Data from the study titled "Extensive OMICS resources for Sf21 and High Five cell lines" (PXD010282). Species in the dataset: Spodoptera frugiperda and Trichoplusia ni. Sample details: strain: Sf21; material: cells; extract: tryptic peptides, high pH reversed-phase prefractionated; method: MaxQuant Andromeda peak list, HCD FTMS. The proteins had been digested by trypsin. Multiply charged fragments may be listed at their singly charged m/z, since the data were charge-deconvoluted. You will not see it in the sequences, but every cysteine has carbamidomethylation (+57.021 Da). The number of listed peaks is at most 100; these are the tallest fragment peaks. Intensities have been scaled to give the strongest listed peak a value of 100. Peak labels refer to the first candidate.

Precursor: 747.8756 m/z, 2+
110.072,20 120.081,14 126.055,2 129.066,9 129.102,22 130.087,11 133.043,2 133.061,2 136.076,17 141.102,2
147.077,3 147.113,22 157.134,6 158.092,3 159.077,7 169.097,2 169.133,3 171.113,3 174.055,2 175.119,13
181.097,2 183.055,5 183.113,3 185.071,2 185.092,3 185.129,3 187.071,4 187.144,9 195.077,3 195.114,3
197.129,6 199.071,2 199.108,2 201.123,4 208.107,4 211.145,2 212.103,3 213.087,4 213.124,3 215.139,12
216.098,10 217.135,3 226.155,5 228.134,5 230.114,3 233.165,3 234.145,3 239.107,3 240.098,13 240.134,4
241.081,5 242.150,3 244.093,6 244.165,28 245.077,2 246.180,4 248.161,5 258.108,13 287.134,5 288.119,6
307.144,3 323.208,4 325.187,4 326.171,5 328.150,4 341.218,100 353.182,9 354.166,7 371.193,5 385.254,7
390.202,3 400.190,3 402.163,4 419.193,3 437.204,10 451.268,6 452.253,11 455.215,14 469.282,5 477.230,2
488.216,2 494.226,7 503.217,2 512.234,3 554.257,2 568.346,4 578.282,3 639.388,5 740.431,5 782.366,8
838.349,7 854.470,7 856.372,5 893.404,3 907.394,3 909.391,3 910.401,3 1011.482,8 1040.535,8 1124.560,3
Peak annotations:
y3 341.218
y2 244.165
y1 147.113
y1-H2O 129.102
b4 455.215
int(LT) 215.139
y1-NH3 130.087
y4-NH3 452.253
b4-H2O 437.204
int(NT) 216.098
int(LT-CO) 187.144
y10 1040.535
y8 854.470
b8-H2O 838.349
b5-H2O 494.226
b3 354.166
int(TG) 159.077
int(LT-H2O) 197.129
int(EN) 244.093
y4-H2O 451.268
int(TGE) 288.119
y2-H2O 226.155
a3 326.171
y4 469.282
b2 241.081
int(NTA) 287.134
y7 740.431
int(VQ) 228.134
b8 856.372
y6 639.388
int(VQP) 325.187
int(TGEN) 402.163
int(GE) 187.071
a2 213.087
y3-H2O 323.208
y5 568.346
int(PP) 195.114
b5 512.234
y11-NH3 1124.560
int(AV) 171.113
b9-H2O iso1 910.401
b9-H2O 909.391
Sequence: (-17.03)-QELTGENTAVQPPK - near certain
PTMs: cyclisation to pyroglutamate on the N-terminus
Molecular formula: C64H103N17O24
Monoisotopic mass: 1493.7362 Da
Precursor mass error: +0.3 ppm
Backbone bonds with an ion: 12 of 13
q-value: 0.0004
Order not shown by the fragments: Q1-E2